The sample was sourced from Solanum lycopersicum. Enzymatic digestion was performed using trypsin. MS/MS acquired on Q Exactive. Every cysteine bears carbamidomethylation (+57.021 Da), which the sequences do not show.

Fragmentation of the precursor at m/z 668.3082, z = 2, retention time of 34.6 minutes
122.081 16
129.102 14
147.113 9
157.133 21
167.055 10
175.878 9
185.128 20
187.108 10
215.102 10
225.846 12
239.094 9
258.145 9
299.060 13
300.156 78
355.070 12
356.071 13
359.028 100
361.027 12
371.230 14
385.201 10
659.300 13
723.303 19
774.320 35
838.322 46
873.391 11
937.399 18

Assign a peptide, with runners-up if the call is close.
IADVVDGENM[Oxidation]EK - 99%

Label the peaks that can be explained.
ion	m/z
y1-H2O+	129.102
y1+	147.113
a2+	157.133
b2+	185.128
int(DV-CO)	187.108
int(DV)	215.102
y2-H2O+	258.145
b3+	300.156
parent-H2O++	659.300
y6+	723.303
y7+	838.322
y8+	937.399

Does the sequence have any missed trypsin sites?
It has none.

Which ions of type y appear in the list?
y1, y6, y7 and y8.